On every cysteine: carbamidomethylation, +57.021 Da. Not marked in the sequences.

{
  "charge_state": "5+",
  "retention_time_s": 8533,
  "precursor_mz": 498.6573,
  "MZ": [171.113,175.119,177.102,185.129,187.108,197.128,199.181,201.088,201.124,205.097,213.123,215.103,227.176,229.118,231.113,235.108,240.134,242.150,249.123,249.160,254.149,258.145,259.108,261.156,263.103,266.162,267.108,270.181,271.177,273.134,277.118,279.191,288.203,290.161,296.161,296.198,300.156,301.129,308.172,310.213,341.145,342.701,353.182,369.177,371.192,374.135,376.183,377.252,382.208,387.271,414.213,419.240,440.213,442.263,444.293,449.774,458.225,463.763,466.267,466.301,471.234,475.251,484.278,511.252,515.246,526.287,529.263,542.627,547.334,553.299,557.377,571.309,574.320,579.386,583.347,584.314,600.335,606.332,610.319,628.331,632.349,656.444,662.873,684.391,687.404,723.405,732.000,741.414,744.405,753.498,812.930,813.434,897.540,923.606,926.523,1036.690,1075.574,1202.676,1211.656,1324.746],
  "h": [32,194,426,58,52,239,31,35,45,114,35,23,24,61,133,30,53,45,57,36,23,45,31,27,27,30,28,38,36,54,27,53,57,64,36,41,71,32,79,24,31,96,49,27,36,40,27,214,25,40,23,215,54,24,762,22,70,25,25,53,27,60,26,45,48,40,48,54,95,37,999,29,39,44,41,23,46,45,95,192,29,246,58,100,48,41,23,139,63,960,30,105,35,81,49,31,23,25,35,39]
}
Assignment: GFEFDVGIHYIGDLLEHKPFR
Estimated confidence: confident, 99%
PTMs: none; Molecular formula: C118H169N29O31; Calculated mass: 2488.2539 Da; Error: -1.5 ppm; Explained intensity: 20%; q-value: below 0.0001; Protein's organism: Dicentrarchus labrax; Observed mass: 2488.250 Da; Stretches of unproven order: G1-F2, E3-I8, G12-L14, P19-F20
Labelled peaks:
| m/z | ion |
|---|---|
| 175.119 | y1 |
| 419.240 | y3 |
| 547.334 | y4 |
| 684.391 | y5 |
| 342.701 | y5++ |
| 813.434 | y6 |
| 926.523 | y7 |
| 463.763 | y7++ |
| 1211.656 | y10 |
| 606.332 | y10++ |
| 1324.746 | y11 |
| 662.873 | y11++ |
| 744.405 | y12++ |
| 812.930 | y13++ |
| 205.097 | b2 |
| 177.102 | a2 |

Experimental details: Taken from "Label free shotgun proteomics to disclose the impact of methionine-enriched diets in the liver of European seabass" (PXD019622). The analysed material came from Dicentrarchus labrax. Sample details: material: liver; time: 85 days of feeding. Proteins were digested with trypsin. The instrument used was Q Exactive.